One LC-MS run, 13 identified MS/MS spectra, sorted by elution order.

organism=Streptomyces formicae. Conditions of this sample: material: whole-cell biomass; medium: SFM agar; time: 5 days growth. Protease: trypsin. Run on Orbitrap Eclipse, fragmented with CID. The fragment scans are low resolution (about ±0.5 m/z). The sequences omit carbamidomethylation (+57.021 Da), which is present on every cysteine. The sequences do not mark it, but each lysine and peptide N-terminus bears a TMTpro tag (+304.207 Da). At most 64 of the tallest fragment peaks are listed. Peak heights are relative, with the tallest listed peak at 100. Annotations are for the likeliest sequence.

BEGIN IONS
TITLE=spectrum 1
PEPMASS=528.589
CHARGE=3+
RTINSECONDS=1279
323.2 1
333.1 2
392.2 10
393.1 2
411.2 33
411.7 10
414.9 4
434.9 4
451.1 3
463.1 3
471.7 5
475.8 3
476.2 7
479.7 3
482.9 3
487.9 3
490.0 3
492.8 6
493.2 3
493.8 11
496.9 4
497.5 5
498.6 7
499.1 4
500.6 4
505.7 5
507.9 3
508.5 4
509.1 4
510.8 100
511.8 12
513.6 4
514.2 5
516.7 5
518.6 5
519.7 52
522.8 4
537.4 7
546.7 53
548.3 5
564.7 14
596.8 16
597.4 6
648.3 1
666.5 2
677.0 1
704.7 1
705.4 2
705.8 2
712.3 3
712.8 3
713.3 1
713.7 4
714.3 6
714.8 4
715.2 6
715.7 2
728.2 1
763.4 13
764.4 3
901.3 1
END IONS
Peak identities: {"392.2": "y3 or b1", "411.2": "y7++ or b6++", "596.8": "y11++ or b9++", "763.4": "b5"}
Best match: SAGQDGTRDGCR - 90%
Mods: only the fixed ones | Bonds covered: 1 of 11

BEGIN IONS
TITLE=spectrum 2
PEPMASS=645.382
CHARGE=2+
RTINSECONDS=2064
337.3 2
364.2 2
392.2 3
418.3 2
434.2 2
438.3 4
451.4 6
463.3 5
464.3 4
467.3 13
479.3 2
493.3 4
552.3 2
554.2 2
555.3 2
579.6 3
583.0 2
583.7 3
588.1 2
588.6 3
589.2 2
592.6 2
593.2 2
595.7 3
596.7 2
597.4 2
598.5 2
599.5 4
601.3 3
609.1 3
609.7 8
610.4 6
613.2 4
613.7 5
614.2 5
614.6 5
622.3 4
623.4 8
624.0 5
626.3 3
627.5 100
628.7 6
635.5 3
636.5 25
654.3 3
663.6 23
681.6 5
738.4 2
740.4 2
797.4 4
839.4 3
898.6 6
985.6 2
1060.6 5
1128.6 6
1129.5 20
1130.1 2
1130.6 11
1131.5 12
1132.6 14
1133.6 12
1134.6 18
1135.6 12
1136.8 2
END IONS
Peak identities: {"392.2": "b1", "451.4": "y1", "493.3": "b2", "552.3": "y2", "635.5": "y3-H2O", "636.5": "parent-H2O++", "738.4": "b5", "797.4": "y5", "839.4": "b6", "898.6": "y6"}
Best match: STGSTTK - 90%
Mods: only the fixed ones | Bonds covered: 4 of 6

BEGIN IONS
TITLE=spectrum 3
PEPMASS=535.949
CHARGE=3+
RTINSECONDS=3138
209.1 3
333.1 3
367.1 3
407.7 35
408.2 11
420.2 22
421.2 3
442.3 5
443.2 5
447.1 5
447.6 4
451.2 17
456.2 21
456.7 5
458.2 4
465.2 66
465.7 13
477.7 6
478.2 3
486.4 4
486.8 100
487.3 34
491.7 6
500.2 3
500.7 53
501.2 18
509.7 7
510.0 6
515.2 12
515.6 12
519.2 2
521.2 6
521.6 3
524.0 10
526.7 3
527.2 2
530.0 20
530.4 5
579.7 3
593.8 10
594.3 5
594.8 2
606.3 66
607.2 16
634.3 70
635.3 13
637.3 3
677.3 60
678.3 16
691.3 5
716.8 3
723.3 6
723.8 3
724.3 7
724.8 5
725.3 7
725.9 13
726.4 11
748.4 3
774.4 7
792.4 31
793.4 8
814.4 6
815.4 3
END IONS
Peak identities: {"333.1": "y3", "407.7": "y7++", "420.2": "y4", "421.2": "y4 isotope", "456.2": "b6-H2O++", "458.2": "y8++", "465.2": "b6++", "486.8": "y9++", "500.7": "b7++", "519.2": "b2", "530.0": "parent-H2O+++", "593.8": "b8++", "606.3": "y5", "607.2": "y5 isotope", "634.3": "b3", "635.3": "b3 isotope", "637.3": "b9++", "677.3": "y6", "678.3": "y6 isotope", "691.3": "b4", "774.4": "b5-H2O", "792.4": "b5", "793.4": "b5 isotope", "814.4": "y7", "815.4": "y7 isotope"}
Best match: ITDGTHAWSTGR - 99%
Mods: only the fixed ones | Bonds covered: 8 of 11

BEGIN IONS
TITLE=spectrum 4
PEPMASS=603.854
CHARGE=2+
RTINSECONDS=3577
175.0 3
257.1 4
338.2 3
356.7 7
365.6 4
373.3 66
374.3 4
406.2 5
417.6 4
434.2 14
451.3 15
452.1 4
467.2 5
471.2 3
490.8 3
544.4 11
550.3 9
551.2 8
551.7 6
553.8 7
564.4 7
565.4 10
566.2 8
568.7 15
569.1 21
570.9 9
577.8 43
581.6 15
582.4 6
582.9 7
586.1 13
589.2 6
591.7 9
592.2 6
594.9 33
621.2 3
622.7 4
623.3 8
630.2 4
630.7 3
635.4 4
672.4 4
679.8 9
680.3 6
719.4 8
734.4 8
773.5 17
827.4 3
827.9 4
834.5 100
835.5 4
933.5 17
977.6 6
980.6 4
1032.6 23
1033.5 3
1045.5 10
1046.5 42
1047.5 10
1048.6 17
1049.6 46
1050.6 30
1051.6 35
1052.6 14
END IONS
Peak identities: {"175.0": "y1", "257.1": "y2-NH3", "373.3": "y3", "374.3": "y3 isotope", "434.2": "b1", "471.2": "y4-NH3", "594.9": "parent-H2O++", "672.4": "y6", "719.4": "b4", "773.5": "y7", "834.5": "b5", "835.5": "b5 isotope", "933.5": "b6", "1032.6": "b7", "1033.5": "b7 isotope"}
Best match: ETALDVVR - 99%
Mods: only the fixed ones | Bonds covered: 6 of 7

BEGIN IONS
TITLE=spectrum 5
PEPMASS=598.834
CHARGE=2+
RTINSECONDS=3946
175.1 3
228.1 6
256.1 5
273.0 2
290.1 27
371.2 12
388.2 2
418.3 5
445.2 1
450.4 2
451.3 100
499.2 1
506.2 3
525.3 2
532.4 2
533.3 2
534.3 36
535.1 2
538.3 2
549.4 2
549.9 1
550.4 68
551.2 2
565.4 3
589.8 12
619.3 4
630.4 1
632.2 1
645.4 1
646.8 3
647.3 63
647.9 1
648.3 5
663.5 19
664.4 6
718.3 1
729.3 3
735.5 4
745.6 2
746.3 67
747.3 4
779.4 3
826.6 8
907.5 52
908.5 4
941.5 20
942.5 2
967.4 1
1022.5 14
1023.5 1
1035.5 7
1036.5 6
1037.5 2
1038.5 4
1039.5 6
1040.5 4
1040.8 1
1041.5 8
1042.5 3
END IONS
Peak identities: {"175.1": "y1", "290.1": "y2", "418.3": "b1", "565.4": "b2", "589.8": "parent-H2O++", "664.4": "b3", "735.5": "b4", "779.4": "y7", "907.5": "b6", "908.5": "b6 isotope", "1022.5": "b7", "1023.5": "b7 isotope"}
Best match: LFVAGDDR - 99%
Mods: only the fixed ones | Bonds covered: 6 of 7

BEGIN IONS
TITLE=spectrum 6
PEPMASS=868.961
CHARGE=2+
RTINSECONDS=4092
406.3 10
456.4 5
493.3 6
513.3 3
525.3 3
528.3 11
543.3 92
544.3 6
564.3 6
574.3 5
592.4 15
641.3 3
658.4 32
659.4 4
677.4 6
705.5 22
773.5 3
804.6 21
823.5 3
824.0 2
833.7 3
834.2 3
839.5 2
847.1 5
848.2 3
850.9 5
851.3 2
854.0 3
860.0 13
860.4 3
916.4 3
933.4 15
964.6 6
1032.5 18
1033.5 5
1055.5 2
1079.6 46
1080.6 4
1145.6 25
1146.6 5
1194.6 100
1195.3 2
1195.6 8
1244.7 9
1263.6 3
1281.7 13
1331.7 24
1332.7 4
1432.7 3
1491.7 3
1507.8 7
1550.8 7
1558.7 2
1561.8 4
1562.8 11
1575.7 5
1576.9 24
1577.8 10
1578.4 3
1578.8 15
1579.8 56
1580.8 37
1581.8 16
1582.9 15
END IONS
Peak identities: {"406.3": "b1", "456.4": "y4", "493.3": "b2", "525.3": "y5-H2O", "543.3": "y5", "544.3": "y5 isotope", "564.3": "a3", "592.4": "b3", "641.3": "y6-NH3", "658.4": "y6", "659.4": "y6 isotope", "677.4": "a4", "705.5": "b4", "773.5": "y7", "804.6": "b5", "860.0": "parent-H2O++", "916.4": "y8-NH3", "933.4": "y8", "964.6": "b6", "1032.5": "y9", "1033.5": "y9 isotope", "1079.6": "b7", "1080.6": "b7 isotope", "1145.6": "y10", "1146.6": "y10 isotope", "1194.6": "b8", "1244.7": "y11", "1263.6": "b9-H2O", "1281.7": "b9", "1331.7": "y12", "1332.7": "y12 isotope", "1491.7": "b11", "1562.8": "b12"}
Best match: TSVLVCDDSPLAR - 99%
Mods: only the fixed ones | Bonds covered: 11 of 12

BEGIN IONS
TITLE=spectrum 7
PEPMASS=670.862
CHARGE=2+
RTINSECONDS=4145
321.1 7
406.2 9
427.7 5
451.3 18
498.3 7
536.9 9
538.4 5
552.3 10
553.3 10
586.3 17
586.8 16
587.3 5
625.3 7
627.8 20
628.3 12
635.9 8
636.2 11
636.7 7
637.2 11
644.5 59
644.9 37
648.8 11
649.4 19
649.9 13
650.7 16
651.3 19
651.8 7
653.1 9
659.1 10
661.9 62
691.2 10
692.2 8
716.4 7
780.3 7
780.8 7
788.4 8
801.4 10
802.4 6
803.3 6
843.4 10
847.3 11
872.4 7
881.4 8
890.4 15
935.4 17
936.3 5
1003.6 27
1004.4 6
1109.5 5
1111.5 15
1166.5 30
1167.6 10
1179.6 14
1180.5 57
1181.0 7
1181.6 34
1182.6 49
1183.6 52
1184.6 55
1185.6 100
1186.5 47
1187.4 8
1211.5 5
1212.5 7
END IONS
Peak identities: {"321.1": "y2-NH3", "406.2": "b1", "451.3": "y3", "538.4": "y4", "553.3": "b2", "625.3": "y5", "661.9": "parent-H2O++", "716.4": "b3", "788.4": "y6", "803.3": "b4", "872.4": "b5-H2O", "890.4": "b5", "935.4": "y7", "936.3": "y7 isotope", "1003.6": "b6", "1004.4": "b6 isotope", "1166.5": "b7", "1167.6": "b7 isotope"}
Best match: TFYSSLYR - 99%
Mods: only the fixed ones | Bonds covered: 7 of 7

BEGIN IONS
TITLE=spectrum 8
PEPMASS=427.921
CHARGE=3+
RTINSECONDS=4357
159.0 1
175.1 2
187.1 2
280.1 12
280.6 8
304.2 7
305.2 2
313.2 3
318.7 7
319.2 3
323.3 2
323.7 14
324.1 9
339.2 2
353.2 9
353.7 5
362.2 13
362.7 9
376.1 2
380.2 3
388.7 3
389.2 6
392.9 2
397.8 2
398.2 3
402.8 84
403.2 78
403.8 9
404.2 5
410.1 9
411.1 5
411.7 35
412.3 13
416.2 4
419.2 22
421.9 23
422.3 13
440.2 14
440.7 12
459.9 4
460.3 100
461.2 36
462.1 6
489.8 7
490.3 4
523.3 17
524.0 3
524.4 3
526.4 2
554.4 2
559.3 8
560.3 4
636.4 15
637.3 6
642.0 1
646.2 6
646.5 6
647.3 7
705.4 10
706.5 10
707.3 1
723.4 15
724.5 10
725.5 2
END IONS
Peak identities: {"175.1": "y1", "280.1": "y5++", "304.2": "y2", "323.7": "y6++", "353.2": "b4-H2O++", "362.2": "b4++", "380.2": "y7++", "402.8": "b5-H2O++", "403.2": "y3", "411.7": "b5++", "421.9": "parent-H2O+++", "440.2": "b6++", "460.3": "y4", "461.2": "y4 isotope", "489.8": "b7++", "523.3": "b2", "559.3": "y5", "636.4": "b3", "637.3": "b3 isotope", "705.4": "b4-H2O", "723.4": "b4"}
Best match: AFLSVGVER - 99%
Mods: only the fixed ones | Bonds covered: 7 of 8

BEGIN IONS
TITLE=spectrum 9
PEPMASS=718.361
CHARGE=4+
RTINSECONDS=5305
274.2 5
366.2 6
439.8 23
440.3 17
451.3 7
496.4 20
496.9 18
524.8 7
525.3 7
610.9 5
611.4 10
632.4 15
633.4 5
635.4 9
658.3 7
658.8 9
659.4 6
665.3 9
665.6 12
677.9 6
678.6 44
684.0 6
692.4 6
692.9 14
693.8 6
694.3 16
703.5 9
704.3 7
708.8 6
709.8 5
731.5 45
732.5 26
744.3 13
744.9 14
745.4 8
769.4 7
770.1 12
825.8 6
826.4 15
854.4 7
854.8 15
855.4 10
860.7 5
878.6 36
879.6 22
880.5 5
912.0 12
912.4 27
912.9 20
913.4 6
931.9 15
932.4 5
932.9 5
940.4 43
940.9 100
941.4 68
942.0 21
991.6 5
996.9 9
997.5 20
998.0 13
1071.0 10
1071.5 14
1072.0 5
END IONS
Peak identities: {"274.2": "y2", "632.4": "b3", "633.4": "b3 isotope", "658.8": "y11++", "665.3": "y18+++", "703.5": "a4", "731.5": "b4", "732.5": "b4 isotope", "744.3": "y6 or y13++", "769.4": "b12-H2O++", "826.4": "y14++", "854.8": "y15++", "878.6": "b5", "879.6": "b5 isotope", "912.0": "y16++", "940.9": "y17++", "991.6": "b6", "996.9": "y18++"}
Best match: LDVVFIGDGYTAAQQEDFHADVR - 99%
Mods: only the fixed ones | Bonds covered: 9 of 22

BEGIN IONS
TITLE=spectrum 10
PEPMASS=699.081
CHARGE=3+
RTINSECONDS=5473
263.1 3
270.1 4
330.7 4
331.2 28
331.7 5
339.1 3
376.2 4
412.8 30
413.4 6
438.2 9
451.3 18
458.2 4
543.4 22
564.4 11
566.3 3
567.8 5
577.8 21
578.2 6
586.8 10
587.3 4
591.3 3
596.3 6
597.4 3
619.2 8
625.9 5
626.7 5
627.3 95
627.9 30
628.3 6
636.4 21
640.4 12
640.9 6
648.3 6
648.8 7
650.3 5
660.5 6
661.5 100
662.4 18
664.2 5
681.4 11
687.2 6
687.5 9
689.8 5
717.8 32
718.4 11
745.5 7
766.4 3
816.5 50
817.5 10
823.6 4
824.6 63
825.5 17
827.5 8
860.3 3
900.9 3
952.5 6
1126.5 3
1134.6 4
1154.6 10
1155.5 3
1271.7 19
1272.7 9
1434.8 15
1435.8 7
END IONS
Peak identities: {"331.2": "y3++", "376.2": "a1", "412.8": "y4++", "451.3": "y1", "543.4": "b8++", "564.4": "y2", "577.8": "b9-H2O++", "586.8": "b9++", "627.3": "b10-H2O++", "636.4": "b10++", "640.4": "y9++", "661.5": "y3", "662.4": "y3 isotope", "717.8": "b11++", "745.5": "b4", "766.4": "b12++", "816.5": "b5", "817.5": "b5 isotope", "824.6": "y4", "825.5": "y4 isotope", "1154.6": "b9-H2O", "1155.5": "b9-H2O isotope", "1271.7": "b10", "1272.7": "b10 isotope", "1434.8": "b11", "1435.8": "b11 isotope"}
Best match: VDLLAPDGSVYPLK - 90%
Mods: only the fixed ones | Bonds covered: 8 of 13

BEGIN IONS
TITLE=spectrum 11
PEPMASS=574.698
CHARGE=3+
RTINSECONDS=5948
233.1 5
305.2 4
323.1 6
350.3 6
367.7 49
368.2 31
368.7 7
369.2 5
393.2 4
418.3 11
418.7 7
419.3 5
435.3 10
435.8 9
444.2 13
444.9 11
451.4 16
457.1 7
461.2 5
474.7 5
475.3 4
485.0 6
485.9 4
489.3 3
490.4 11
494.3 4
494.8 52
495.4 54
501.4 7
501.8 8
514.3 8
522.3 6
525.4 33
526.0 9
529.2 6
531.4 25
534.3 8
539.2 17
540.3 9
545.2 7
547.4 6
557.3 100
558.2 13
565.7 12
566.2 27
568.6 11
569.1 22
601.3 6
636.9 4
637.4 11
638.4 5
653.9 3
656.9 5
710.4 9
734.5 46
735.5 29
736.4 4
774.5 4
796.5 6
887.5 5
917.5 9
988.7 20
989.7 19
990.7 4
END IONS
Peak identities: {"367.7": "y3++", "418.3": "b1 or y4++", "435.3": "b6-H2O++", "444.2": "b6++", "451.4": "y1", "474.7": "y5++", "494.8": "b7++", "525.4": "y6++", "531.4": "b2", "569.1": "parent-H2O+++", "637.4": "y2", "638.4": "y2 isotope", "734.5": "y3", "774.5": "b5", "887.5": "b6", "988.7": "b7"}
Best match: LLAATLTPWK - 99%
Mods: only the fixed ones | Bonds covered: 7 of 9

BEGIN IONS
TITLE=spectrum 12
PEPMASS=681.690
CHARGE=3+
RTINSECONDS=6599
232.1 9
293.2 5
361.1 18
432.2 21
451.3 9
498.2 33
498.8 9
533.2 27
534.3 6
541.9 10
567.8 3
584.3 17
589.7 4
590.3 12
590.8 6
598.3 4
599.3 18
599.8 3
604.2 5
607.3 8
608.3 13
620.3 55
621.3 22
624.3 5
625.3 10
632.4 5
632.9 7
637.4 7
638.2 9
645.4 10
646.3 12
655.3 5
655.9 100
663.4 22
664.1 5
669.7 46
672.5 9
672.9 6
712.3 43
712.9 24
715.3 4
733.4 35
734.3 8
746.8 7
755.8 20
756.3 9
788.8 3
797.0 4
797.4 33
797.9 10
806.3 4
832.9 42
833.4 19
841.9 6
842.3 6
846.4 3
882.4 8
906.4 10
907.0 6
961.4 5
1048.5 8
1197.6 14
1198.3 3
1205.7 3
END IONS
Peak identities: {"232.1": "y2", "361.1": "y3", "432.2": "y4", "498.2": "b6++", "533.2": "y5", "534.3": "y5 isotope", "541.9": "b7++", "590.3": "b8-H2O++", "599.3": "b8++", "620.3": "y6", "621.3": "y6 isotope", "655.9": "b9++", "712.3": "b10++", "715.3": "y7-H2O", "733.4": "y7", "734.3": "y7 isotope", "755.8": "b11++", "797.4": "b12-H2O++", "832.9": "b13-H2O++", "841.9": "b13++", "846.4": "y8", "882.4": "b5", "906.4": "b14++", "961.4": "y9", "1048.5": "y10", "1197.6": "b8"}
Best match: SFVDELSDILSTAEGR - 99%
Mods: only the fixed ones | Bonds covered: 10 of 15

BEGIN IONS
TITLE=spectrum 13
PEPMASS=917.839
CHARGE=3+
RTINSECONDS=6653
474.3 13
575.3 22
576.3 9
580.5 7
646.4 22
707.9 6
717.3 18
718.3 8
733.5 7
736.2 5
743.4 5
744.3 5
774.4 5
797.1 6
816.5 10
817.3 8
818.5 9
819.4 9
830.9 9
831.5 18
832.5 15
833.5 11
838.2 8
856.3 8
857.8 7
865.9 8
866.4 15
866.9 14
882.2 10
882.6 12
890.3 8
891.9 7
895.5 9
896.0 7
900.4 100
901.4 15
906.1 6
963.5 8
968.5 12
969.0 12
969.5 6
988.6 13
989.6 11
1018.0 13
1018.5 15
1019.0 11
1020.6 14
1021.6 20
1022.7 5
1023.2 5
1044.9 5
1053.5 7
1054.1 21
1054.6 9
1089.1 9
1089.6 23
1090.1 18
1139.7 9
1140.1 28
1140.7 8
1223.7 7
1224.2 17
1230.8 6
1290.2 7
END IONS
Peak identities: {"474.3": "y3", "575.3": "y4", "576.3": "y4 isotope", "646.4": "y5", "707.9": "b13-H2O++", "717.3": "y6", "718.3": "y6 isotope", "733.5": "b4", "774.4": "b14++", "797.1": "y15++", "816.5": "y7", "830.9": "b15++", "866.4": "b16++", "882.6": "y18++", "963.5": "y8", "968.5": "b18++", "988.6": "b7", "1018.5": "b19++", "1020.6": "y9", "1054.1": "b20++", "1089.6": "b21++", "1139.7": "b22++", "1223.7": "b23-H2O++", "1230.8": "b11"}
Best match: SDIIVGVGGGATTDLAGFVAATWLR - 99%
Mods: only the fixed ones | Bonds covered: 13 of 24